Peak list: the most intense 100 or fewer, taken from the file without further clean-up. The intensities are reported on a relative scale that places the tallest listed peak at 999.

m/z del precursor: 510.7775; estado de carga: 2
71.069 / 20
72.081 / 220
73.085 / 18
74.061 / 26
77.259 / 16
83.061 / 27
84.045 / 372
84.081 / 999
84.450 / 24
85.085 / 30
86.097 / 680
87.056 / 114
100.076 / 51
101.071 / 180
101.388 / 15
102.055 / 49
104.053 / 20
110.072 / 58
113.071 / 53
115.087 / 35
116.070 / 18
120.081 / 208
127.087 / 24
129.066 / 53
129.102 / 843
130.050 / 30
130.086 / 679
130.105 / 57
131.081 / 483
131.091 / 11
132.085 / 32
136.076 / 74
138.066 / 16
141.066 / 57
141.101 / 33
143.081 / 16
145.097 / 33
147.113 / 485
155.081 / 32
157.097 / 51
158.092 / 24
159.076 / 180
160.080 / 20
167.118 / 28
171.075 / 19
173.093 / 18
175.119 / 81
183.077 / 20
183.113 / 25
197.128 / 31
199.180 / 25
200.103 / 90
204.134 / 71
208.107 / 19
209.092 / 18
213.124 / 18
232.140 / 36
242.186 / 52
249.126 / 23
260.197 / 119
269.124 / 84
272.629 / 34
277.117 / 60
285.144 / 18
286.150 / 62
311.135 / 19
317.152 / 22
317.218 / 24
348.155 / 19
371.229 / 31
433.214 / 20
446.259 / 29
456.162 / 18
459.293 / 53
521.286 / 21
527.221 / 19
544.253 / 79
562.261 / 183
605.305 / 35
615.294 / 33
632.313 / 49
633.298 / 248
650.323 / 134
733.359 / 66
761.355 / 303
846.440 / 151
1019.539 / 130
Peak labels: 147.11 y1; 260.20 y2; 459.29 y4; 446.26 y7²⁺; 286.15 b2; 433.21 b3; 562.26 b4; 633.30 b5; 317.15 b5²⁺; 761.36 b6; 129.10 y1-H2O; 130.09 y1-NH3; 242.19 y2-H2O; 371.23 y3-NH3; 269.12 b2-NH3; 544.25 b4-H2O; 272.63 b4-H2O²⁺; 615.29 b5-H2O; 102.06 a1; 605.31 a5; 733.36 a6; 348.16 int. FEA; 84.05 E-H2O immonium; 84.08 K-NH3 immonium; 86.10 L/I immonium; 101.07 Q immonium; 120.08 F immonium; 85.09 K-NH3 immonium iso1; 130.11 y1-H2O iso1; 131.09 y1-NH3 iso1
Putative peptide: ERFEAQLK
Probability: 99%
Close rivals: none close
PTMs: none; Bonds covered: 7 of 7; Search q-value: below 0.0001; From protein: Lysine--tRNA ligase (lysS, A0A0B6AJP7); Residues whose order the peaks leave open: none

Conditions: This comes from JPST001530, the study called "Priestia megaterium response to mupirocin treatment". The sample was prepared from Priestia megaterium NBRC 15308 = ATCC 14581. Sample details: strain: NBRC 15308 (ATCC 14581). The peptides result from digestion with trypsin. Tandem mass spectra were obtained on Q Exactive.